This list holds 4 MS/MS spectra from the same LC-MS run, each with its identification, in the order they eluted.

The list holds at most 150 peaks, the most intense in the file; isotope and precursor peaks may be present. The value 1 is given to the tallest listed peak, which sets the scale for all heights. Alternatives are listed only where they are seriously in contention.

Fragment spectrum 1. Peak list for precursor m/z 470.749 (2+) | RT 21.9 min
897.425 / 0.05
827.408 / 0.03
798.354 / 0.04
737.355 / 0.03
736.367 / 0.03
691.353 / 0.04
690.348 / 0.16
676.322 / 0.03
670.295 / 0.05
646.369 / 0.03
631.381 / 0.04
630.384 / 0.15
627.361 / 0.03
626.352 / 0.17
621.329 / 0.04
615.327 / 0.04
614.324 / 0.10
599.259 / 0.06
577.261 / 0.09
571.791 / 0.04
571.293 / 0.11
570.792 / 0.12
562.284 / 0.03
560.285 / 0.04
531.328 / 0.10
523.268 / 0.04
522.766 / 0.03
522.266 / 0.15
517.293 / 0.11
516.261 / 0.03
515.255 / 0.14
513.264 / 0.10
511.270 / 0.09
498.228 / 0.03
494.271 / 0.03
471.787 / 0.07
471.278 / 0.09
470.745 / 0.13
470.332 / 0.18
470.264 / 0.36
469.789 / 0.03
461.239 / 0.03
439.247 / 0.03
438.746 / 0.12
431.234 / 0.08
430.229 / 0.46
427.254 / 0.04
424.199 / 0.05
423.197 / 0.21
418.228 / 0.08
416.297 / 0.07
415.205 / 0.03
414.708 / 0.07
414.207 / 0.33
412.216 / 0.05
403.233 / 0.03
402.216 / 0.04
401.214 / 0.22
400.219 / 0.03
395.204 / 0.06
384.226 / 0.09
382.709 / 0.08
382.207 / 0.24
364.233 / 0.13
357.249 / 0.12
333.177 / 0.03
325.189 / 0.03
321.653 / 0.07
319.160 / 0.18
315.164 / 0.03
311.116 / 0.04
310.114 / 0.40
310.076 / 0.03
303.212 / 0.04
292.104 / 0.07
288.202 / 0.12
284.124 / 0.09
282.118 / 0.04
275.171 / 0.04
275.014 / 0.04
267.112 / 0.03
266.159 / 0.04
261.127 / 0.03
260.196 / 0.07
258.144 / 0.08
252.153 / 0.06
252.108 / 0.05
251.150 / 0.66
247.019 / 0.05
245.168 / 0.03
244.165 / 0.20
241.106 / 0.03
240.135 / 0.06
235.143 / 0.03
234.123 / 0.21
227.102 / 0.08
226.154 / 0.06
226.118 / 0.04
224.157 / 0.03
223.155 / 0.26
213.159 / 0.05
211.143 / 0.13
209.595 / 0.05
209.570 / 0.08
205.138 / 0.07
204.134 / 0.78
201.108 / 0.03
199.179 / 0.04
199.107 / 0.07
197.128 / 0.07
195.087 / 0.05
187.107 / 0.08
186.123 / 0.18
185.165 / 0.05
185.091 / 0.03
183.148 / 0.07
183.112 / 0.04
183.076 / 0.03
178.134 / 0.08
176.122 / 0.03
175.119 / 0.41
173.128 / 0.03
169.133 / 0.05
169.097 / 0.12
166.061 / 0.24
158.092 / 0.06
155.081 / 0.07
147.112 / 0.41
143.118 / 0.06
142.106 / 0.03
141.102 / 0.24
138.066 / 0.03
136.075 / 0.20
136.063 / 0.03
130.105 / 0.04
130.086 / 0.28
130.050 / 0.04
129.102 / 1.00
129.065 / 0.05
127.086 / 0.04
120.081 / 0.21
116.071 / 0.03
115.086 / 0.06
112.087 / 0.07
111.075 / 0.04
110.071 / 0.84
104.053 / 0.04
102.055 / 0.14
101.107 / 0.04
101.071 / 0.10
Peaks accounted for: y1 +K 147.112 | y2 +G 204.134 | y3 +E 333.177 | y4 +P 430.229 | y5 +M(ox) 577.261 | y6 +L 690.348 | y7 +H 827.408 | y7^2 414.207 | b2 +LH 251.150 | b3 +L 364.233 | b4 +M(ox) 511.270 | y1-18 129.102 | y1-17 130.086 | y2-18 186.123 | y2-17 187.107 | y3-18 315.164 | y4-18 412.216 | y5-64 513.264 | y6-64 626.352 | y7-64^2 382.207 | a2 223.155 | precursor^2 470.745 | int. PEG 284.124 | imm K 101.107 | imm E 102.055 | imm M 104.053 | imm H 110.071 | imm H iso1 111.075 | y1-18 iso1 130.105 | y2 iso1 205.138 | a2 iso1 224.157 | b2 iso1 252.153 | y7-64^2 iso1 382.709 | y7^2 iso1 414.708 | y7^2 iso2 415.205 | y4 iso1 431.234 | y6-64 iso1 627.361 | y6 iso1 691.353
Putative IDs:
* LHLM(ox)PEGK (prob. 0.99)
Calculated monoisotopic mass: 939.4848 Da

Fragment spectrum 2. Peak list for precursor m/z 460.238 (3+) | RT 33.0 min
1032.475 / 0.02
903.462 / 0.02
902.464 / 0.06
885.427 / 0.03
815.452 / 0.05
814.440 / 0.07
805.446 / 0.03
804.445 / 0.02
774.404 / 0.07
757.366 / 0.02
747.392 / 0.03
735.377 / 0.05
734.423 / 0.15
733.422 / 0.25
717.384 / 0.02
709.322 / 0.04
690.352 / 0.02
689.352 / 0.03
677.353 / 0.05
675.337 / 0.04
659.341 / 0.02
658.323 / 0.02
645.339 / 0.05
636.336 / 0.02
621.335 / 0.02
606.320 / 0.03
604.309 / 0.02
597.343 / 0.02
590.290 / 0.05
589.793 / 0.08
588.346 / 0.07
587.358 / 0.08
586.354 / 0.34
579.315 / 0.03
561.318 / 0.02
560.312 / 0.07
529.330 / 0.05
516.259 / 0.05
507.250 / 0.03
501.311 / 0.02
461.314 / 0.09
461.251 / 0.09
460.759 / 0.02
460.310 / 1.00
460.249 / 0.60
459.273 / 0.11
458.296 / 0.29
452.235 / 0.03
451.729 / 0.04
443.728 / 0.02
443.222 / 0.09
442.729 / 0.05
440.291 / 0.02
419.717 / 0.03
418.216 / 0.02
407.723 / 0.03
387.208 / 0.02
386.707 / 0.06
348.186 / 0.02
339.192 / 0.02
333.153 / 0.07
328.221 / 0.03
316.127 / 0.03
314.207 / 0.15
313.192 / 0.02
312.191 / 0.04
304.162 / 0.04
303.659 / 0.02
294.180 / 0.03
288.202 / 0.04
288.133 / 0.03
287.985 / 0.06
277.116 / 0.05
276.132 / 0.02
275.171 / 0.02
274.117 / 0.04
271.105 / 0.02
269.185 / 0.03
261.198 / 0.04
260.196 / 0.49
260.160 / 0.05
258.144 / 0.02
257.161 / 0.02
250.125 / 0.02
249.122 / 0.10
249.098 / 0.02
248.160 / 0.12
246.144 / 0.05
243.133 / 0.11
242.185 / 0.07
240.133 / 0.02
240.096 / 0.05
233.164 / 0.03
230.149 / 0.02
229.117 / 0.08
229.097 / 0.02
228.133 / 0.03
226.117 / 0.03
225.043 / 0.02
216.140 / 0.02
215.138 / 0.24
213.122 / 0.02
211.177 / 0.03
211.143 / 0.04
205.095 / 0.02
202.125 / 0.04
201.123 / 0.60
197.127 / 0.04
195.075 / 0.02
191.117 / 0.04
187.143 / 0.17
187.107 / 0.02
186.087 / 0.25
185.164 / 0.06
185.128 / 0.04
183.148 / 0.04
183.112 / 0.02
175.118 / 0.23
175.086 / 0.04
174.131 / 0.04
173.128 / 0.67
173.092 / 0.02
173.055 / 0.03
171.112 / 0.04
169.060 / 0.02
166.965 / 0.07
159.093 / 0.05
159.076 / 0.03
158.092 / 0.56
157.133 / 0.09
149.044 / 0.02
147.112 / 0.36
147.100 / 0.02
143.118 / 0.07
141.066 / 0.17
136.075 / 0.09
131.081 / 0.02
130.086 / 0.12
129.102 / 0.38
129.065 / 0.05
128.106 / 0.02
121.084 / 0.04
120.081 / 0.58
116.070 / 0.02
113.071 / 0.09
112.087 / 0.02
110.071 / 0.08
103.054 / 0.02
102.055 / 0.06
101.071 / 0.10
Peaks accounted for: y1 +K 147.112 | y2 +Q 275.171 | y4 +RE 560.312 | y5 +D 675.337 | y6 +V 774.404 | y7 +Q 902.464 | y7^2 451.729 | y8^2 +E 516.259 | y9^2 +F 589.793 | b2 +SL 201.123 | b3 +F 348.186 | y1-18 129.102 | y1-17 130.086 | y2-18 257.161 | y2-17 258.144 | y5-17 658.323 | y7-17 885.427 | y7-18^2 442.729 | y7-17^2 443.222 | y8-18^2 507.250 | b2-18 183.112 | a2 173.128 | imm Q 101.071 | imm E 102.055 | imm R-17 112.087 | imm F 120.081 | imm F iso1 121.084 | a2 iso1 174.131 | b2 iso1 202.125 | y7-17^2 iso1 443.728 | y7^2 iso1 452.235 | y4 iso1 561.318 | y9^2 iso1 590.290 | y7 iso1 903.462
Putative IDs:
* SLFEQVDREQK (prob. 0.99)
Calculated monoisotopic mass: 1377.6888 Da

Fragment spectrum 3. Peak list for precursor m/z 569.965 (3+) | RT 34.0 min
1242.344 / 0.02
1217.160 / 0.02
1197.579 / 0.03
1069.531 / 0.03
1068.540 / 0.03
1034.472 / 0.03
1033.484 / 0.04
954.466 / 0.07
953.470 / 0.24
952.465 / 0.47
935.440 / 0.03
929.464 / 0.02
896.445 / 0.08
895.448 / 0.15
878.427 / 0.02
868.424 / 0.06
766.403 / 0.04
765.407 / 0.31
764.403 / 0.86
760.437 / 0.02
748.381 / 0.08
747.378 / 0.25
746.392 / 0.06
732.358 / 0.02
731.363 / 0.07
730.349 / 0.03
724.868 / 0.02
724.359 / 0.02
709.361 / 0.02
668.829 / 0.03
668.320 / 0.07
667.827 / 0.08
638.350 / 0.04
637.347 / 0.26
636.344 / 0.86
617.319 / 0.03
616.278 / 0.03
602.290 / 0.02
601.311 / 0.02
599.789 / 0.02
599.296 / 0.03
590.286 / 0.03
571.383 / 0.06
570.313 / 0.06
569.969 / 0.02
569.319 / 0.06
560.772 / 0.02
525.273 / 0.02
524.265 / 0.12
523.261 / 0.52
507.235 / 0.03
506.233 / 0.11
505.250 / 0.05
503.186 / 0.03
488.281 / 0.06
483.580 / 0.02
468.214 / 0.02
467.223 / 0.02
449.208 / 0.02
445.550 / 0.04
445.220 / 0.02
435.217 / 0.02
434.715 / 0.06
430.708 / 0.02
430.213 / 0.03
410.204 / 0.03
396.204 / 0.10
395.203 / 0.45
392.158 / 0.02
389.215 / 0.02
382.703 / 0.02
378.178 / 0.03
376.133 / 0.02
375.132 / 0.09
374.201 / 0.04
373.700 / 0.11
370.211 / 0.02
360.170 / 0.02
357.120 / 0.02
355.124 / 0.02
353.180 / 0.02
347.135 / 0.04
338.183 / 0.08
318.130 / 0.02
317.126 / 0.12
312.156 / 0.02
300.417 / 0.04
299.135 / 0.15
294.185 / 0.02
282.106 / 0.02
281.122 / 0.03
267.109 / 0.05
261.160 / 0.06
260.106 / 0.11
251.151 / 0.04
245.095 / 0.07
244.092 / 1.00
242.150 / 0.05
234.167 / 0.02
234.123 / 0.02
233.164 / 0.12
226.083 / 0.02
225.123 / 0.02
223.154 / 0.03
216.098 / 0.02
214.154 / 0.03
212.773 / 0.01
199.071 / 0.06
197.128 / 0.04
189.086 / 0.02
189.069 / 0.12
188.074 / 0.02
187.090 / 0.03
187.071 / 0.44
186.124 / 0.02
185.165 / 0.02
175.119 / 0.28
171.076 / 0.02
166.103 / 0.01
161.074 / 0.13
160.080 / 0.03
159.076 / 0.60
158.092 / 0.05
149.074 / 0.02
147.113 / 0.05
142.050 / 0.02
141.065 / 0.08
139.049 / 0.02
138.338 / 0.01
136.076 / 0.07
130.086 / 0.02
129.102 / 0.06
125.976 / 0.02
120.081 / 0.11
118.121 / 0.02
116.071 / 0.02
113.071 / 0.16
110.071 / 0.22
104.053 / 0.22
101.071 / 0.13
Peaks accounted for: y1 +R 175.119 | y3 +VD 389.215 | y4 +V 488.281 | y5 +E 617.319 | y6 +N 731.363 | y7 +H 868.424 | y7^2 434.715 | y9 +SI 1068.540 | y10 +E 1197.579 | y10^2 599.296 | y11^2 +H 667.827 | y11^3 445.550 | y12^2 +L 724.359 | b2 +LF 261.160 | y1-17 158.092 | y10-18^2 590.286 | b6-18 709.361 | b10-17^2 602.290 | a2 233.164 | imm H 110.071 | imm F 120.081 | a2 iso1 234.167 | y7^2 iso1 435.217
Putative IDs:
* LFLHESIHNEVVDR (prob. 0.90)
Calculated monoisotopic mass: 1706.8740 Da
Looks chimeric with: DAGMQLQGYR, 2+, precursor 569.77. Ions: b2 187.071 | b3 244.092 | y2 338.183 | b4 375.132 | y3 395.203 | b5 503.186 | y4 523.261 | y5 636.344 | y6 764.403 | y7 895.448 | y8 952.465

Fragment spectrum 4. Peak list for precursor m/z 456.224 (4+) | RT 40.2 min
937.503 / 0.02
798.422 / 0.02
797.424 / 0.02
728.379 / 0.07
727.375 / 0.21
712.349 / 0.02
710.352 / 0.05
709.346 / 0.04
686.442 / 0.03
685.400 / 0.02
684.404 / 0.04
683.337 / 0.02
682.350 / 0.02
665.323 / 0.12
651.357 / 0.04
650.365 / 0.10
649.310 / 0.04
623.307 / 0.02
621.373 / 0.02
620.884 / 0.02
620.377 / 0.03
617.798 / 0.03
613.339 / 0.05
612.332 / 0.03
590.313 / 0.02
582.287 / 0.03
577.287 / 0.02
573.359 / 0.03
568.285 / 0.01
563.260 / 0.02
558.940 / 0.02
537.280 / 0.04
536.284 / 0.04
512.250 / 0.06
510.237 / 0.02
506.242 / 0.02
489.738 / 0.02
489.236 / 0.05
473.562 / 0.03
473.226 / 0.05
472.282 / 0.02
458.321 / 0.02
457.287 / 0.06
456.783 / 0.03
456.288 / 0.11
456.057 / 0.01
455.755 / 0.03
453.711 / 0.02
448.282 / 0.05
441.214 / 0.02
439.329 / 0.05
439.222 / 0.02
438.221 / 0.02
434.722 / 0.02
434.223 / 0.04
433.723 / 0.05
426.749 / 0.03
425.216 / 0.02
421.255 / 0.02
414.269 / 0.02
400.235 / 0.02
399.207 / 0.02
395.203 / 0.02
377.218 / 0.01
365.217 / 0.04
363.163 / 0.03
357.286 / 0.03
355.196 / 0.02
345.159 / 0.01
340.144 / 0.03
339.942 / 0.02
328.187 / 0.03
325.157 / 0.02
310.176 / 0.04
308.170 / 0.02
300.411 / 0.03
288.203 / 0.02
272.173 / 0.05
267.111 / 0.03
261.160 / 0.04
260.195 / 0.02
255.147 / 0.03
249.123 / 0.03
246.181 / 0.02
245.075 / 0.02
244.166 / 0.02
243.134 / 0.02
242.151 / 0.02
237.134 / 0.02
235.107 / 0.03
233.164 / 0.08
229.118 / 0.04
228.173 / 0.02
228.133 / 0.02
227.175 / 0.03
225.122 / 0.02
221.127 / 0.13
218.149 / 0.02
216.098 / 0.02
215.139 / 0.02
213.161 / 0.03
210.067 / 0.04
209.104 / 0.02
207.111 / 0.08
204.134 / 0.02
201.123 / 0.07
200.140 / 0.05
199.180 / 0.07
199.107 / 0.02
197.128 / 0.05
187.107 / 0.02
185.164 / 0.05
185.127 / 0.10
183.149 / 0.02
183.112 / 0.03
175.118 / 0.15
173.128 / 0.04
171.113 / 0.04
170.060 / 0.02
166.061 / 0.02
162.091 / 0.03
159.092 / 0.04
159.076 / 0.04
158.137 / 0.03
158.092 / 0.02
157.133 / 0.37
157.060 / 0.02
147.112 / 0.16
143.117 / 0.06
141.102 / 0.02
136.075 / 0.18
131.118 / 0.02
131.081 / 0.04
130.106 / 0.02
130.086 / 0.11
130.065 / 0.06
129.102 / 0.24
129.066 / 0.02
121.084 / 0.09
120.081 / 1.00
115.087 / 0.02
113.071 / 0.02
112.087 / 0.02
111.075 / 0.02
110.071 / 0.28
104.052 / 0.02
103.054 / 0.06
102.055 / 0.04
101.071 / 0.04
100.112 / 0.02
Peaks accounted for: y1 +K 147.112 | y2 +Y 310.176 | y3 +M 441.214 | y4 +A 512.250 | y5 +H 649.310 | y5^2 325.157 | y11^3 473.226 | y14^3 +SAV 558.940 | b2 +FS 235.107 | y1-18 129.102 | y1-17 130.086 | a2 207.111 | int. AVH 308.170 | int. HAM 340.144 | int. SAVH 395.203 | imm Q 101.071 | imm E 102.055 | imm M 104.052 | imm H 110.071 | imm F 120.081 | imm Y 136.075 | imm H iso1 111.075 | imm F iso1 121.084 | y1-18 iso1 130.106 | y11^3 iso1 473.562
Putative IDs:
* FSAVHEFQNLHAMYK (prob. 0.99)
Calculated monoisotopic mass: 1820.8668 Da

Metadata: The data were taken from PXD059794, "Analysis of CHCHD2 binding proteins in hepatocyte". Sample source (organism): Mus musculus. The study seeks proteins that bind CHCHD2 in liver cells. Human CHCHD2 was overexpressed in primary mouse hepatocytes by adenovirus, and lysates were immunoprecipitated with an anti-CHCHD2 antibody or with rabbit IgG as a control. Bound proteins were identified by proteomics. Adenoviral human CHCHD2 overexpression in primary mouse hepatocytes; lysate precleared with protein A/G agarose, immunoprecipitated with anti-CHCHD2 or rabbit IgG, eluted in SDS loading buffer at 95°C; LC-MS/MS on Q Exactive HF. The digest was prepared with trypsin. The peptides were measured on Q Exactive HF.